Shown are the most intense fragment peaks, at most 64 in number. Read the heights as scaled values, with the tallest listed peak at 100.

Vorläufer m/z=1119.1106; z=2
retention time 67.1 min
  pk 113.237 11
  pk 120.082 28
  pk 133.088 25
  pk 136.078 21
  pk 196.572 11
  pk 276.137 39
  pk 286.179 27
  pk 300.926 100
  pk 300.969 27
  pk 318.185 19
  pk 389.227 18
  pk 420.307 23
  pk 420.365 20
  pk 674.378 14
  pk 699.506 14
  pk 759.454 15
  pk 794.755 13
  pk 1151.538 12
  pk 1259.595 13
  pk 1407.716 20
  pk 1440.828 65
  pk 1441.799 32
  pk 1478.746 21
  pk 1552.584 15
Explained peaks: 674.378: y6, 1407.716: y13, 1478.746: y14, 318.185: b3, 759.454: b7, 120.082: imm. F
Plausible peptides:
1. LFGLTNIATGEIEGFDIDIAK, tentative
Neutral mass: 2236.207 Da

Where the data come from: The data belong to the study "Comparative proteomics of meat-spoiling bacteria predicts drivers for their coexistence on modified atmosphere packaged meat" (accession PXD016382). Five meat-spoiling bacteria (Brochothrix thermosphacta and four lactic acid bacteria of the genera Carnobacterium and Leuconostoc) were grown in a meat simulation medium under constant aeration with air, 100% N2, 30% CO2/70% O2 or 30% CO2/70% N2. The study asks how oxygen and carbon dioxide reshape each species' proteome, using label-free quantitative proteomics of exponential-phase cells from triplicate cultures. Recorded for this sample: material: bacterial cells; medium: meat simulation medium; time: exponential growth phase. Protein cleavage by trypsin. Fragmentation was carried out by HCD, with Q Exactive HF-X as the instrument.